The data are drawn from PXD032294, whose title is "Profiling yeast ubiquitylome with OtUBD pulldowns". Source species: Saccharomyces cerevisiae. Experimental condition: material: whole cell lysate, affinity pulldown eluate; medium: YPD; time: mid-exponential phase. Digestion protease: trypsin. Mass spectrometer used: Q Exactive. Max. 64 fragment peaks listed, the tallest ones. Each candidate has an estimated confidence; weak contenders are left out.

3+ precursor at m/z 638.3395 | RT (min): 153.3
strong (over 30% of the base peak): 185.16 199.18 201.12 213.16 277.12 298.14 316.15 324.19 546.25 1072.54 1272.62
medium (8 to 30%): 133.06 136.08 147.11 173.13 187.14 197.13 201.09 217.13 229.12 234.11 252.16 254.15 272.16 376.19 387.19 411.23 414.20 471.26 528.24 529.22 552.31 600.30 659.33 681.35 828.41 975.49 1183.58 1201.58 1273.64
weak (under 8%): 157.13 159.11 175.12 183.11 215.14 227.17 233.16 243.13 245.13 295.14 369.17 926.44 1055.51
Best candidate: VLLDSLAEPFFENYKK [99%]
Theoretical neutral mass: 1911.9982 Da
Mass error: -0.8 ppm
Matched intensity: 46%
Neutral mass: 1911.997 Da
Order not fixed by the main ion series: V1-L2, L3-L6, N13-K15
Marked peaks: {"1072.54": "y8", "185.16": "a2", "213.16": "b2", "316.15": "int LDS", "298.14": "int AEP", "1272.62": "y10", "1201.58": "y9", "387.19": "int DSLA", "828.41": "y6", "272.16": "int SLA", "147.11": "y1", "136.08": "imm. Y", "254.15": "int SLA-H2O", "1183.58": "y9-H2O", "681.35": "y5", "975.49": "y7", "552.31": "y4", "1055.51": "y8-NH3"}